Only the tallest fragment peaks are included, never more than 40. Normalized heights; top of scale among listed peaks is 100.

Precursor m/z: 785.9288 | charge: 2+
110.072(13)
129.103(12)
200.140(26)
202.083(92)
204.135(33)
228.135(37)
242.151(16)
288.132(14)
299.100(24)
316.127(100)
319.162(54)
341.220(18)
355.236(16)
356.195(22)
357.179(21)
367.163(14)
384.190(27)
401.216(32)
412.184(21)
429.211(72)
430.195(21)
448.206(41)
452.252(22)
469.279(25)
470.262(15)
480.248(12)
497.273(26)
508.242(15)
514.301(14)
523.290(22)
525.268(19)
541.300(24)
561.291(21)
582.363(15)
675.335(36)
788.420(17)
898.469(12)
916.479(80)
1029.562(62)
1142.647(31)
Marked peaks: 129.10 y1-H2O; 200.14 int NL-CO; 202.08 b2; 204.14 y2; 228.14 int NL; 242.15 int IGA; 288.13 a3; 299.10 b3-NH3; 316.13 b3; 319.16 y3; 341.22 int NLL; 355.24 int LIGA; 356.20 int GAIN; 357.18 int NIE; 401.22 a4; 412.18 b4-NH3; 429.21 b4; 430.20 y4-H2O; 448.21 y4; 470.26 int INIE; 525.27 b5-NH3; 561.29 y5; 675.34 y6; 788.42 y7; 898.47 y9-H2O; 916.48 y9; 1029.56 y10; 1142.65 y11
Rank 1: SNNLLIGAINIEN(+0.98)GK (confidence 99%)
PTMs: deamidation on N13
Elemental formula: C67H115N19O24
Monoisotopic mass: 1569.8362 Da
Bonds covered: 11 of 14
Protein's organism: Homo sapiens
Neutral mass: 1569.843 Da
Order taken from the database: S1-N2, G7-A8, G14-K15

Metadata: Species: Homo sapiens. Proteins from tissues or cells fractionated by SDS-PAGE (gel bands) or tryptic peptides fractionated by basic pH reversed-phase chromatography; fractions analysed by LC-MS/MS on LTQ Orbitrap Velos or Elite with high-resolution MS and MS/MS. Sample conditions: clinical group: histologically normal; time: adult; material: heart; extract: basic reversed-phase peptide fractionation; method: basic reversed-phase fractionation, LTQ Orbitrap Velos; fraction: 23. The peptide ions were fragmented by HCD.